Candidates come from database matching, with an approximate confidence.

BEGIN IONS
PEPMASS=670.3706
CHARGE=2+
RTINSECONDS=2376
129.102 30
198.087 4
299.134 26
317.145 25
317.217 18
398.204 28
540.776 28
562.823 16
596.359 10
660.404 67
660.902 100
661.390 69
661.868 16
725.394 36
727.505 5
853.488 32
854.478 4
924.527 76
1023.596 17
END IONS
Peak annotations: y9 at 924.527, y7 at 725.394, y8 at 853.488, y1-H2O at 129.102, b12++ at 540.776, b5-H2O at 398.204, b4-H2O at 299.134, b4 at 317.145, y3 at 317.217, y10 at 1023.596, y11++ at 562.823, b3-H2O at 198.087
Top hit: GSATVAKAEAHGLK, confident
Molecular formula: C57H98N18O19; Theoretical neutral mass: 1338.7256 Da; Intensity explained: 55%; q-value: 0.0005; Protein match: Ketol-acid reductoisomerase (NADP(+)) (ilvC, Q88DZ0); Species: Pseudomonas putida; Neutral mass: 1338.727 Da; Order not shown by the fragments: G1-A3, A8-H11, L13-K14

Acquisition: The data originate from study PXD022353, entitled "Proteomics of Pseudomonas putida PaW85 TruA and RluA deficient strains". Source species: Pseudomonas putida KT2440. Sample details: strain: PaW85 (KT2440 isogenic); material: whole cells; genotype: truA deletion; medium: M9 glucose + casamino acids; time: mid-log phase. Protein digestion was performed with trypsin. What were the spectra measured on? LTQ Orbitrap XL.